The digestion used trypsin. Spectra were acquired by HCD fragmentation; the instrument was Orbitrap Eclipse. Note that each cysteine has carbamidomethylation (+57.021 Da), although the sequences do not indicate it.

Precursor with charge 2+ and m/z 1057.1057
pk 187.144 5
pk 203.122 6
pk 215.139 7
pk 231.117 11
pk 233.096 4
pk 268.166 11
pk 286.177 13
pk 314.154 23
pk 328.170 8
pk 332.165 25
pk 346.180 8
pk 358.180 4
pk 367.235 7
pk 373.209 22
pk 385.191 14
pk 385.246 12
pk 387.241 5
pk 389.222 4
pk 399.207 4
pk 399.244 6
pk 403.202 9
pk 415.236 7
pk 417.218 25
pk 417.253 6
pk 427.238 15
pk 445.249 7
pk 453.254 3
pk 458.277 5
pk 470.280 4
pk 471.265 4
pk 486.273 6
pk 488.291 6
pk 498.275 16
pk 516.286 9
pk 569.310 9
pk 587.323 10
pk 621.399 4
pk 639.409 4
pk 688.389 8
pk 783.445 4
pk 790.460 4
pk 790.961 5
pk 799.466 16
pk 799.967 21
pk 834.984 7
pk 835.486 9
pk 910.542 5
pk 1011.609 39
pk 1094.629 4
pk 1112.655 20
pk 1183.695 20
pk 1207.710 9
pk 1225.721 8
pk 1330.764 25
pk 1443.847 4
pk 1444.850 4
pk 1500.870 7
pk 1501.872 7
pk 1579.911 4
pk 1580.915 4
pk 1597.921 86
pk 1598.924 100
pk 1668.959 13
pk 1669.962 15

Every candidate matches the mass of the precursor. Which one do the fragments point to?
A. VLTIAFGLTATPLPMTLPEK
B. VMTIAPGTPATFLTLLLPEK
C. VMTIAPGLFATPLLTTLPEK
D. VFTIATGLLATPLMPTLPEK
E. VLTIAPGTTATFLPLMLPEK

The answer is C, VMTIAPGLFATPLLTTLPEK.

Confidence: 99%
Fragment assignments: 373.209 = y(3) +PEK, 688.389 = y(6) +TTL, 1011.609 = y(9) +PLL, 1112.655 = y(10) +T, 1183.695 = y(11) +A, 1330.764 = y(12) +F, 1443.847 = y(13) +L, 1500.870 = y(14) +G, 1597.921 = y(15) +P, 799.466 = y(15)²⁺, 1668.959 = y(16) +A, 834.984 = y(16)²⁺, 231.117 = b(2) +VM, 332.165 = b(3) +T, 445.249 = b(4) +I, 516.286 = b(5) +A, 783.445 = b(8) +PGL, 1579.911 = y(15)-H2O, 790.460 = y(15)-H2O²⁺, 314.154 = b(3)-H2O, 427.238 = b(4)-H2O, 498.275 = b(5)-H2O, 203.122 = a(2), 417.253 = a(4), 488.291 = a(5), 187.144 = internal TI-CO, 215.139 = internal TI, 233.096 = internal MT, 268.166 = internal PGL, 286.177 = internal TIA, 328.170 = internal MTI-H2O, 346.180 = internal MTI, 415.236 = internal PGLF, 417.218 = internal MTIA, 486.273 = internal PGLFA, 587.323 = internal PGLFAT, 639.409 = internal PLLTTL, 790.961 = y(15)-H2O²⁺ iso1, 799.967 = y(15)²⁺ iso1, 835.486 = y(16)²⁺ iso1, 1444.850 = y(13) iso1, 1501.872 = y(14) iso1, 1580.915 = y(15)-H2O iso1, 1598.924 = y(15) iso1, 1669.962 = y(16) iso1